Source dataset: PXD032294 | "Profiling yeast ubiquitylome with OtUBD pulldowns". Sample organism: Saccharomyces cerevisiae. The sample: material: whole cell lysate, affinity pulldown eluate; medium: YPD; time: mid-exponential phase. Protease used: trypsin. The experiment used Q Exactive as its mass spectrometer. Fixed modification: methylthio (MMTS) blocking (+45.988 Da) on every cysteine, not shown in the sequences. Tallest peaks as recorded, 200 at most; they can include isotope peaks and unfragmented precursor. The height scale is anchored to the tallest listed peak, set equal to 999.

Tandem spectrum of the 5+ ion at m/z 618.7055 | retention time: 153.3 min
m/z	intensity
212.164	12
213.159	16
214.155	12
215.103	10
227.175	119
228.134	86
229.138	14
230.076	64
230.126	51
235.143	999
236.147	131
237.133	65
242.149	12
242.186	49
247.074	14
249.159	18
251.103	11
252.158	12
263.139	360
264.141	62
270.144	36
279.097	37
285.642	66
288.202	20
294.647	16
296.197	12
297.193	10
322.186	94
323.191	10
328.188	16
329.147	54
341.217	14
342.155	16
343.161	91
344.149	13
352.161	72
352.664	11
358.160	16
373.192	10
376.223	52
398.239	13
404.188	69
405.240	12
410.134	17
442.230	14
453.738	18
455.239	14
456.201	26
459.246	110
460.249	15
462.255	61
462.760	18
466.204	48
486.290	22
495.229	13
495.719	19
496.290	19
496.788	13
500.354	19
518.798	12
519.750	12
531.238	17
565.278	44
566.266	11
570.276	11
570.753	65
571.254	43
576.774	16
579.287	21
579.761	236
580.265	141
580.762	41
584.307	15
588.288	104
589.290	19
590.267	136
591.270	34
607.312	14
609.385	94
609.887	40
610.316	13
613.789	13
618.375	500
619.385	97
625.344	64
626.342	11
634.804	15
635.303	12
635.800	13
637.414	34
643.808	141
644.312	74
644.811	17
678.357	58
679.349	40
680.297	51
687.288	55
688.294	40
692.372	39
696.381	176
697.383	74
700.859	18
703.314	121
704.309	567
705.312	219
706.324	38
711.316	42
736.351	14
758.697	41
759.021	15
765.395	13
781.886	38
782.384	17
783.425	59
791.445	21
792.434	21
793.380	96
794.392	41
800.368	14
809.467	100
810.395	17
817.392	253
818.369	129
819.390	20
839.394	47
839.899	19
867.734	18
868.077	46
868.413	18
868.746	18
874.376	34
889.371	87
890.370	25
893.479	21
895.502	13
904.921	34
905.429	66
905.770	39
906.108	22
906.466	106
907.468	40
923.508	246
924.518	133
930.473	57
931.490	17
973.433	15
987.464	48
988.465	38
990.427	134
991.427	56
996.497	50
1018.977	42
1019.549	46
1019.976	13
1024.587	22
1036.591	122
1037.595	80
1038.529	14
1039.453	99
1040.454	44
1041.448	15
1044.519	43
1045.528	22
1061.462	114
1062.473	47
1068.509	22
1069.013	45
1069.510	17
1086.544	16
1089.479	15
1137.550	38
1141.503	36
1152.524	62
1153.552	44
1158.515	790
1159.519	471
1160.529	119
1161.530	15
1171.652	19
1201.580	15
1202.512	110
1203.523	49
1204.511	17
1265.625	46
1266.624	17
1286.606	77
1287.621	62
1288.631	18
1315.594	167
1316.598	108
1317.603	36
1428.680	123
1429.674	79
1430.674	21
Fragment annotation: y2+ +FR 322.186, y3+ +H 459.246, y3++ 230.126, y4+ +E 588.288, y4++ 294.647, y5+ +D 703.314, y5++ 352.161, y7+ +AD 889.371, y8+ +T 990.427, y8++ 495.719, y9+ +A 1061.462, y9++ 531.238, y10+ +P 1158.515, y10++ 579.761, y11+ +K 1286.606, y11++ 643.808, y13++ +YI 781.886, y14++ +D 839.394, y15++ +M 904.921, y17++ +DI 1018.977, y18++ +V 1068.509, y22+++ 867.734, y23+++ +L 905.429, b2+ +YV 263.139, b3+ +I 376.223, y4-H2O+ 570.276, y4-H2O++ 285.642, y5-H2O++ 343.161, y10-H2O++ 570.753, y11-H2O++ 634.804, a2+ 235.143, internal VI 213.159, internal DV 215.103, internal IL 227.175, internal LN 228.134, internal ND 230.076, internal VH 237.133, internal IK 242.186, internal MD 247.074, internal DY-CO 251.103, internal PAT 270.144, internal DY 279.097, internal KPA 297.193, internal VDI 328.188, internal NDV 329.147, internal ILN 341.217, internal KPAT 398.239, internal LNDV 442.230, internal NDVH 466.204, internal LN isotope 229.138, a2+ isotope 236.147, b2+ isotope 264.141, y2+ isotope 323.191, y5++ isotope 352.664, y3+ isotope 460.249, y10-H2O++ isotope 571.254, y10++ isotope 580.265, y10++ 2nd isotope 580.762, y4+ isotope 589.290, y11-H2O++ isotope 635.303, y11-H2O++ 2nd isotope 635.800, y11++ isotope 644.312, y11++ 2nd isotope 644.811, y13++ isotope 782.384, y14++ isotope 839.899, y7+ isotope 890.370, y23+++ isotope 905.770, y23+++ 2nd isotope 906.108, y8+ isotope 991.427, y9+ isotope 1062.473, y18++ isotope 1069.013, y18++ 2nd isotope 1069.510, y10+ isotope 1159.519, y10+ 2nd isotope 1160.529, y10+ 3rd isotope 1161.530, y11+ isotope 1287.621, y11+ 2nd isotope 1288.631
Likeliest peptide: YVILNDVHVDIMDYIKPATADDEHFR
Match probability: 0.99
Elemental formula: C139H209N35O43S
Monoisotopic mass: 3088.4964 Da
Intensity explained: 50%
Bond coverage: 17 of 25
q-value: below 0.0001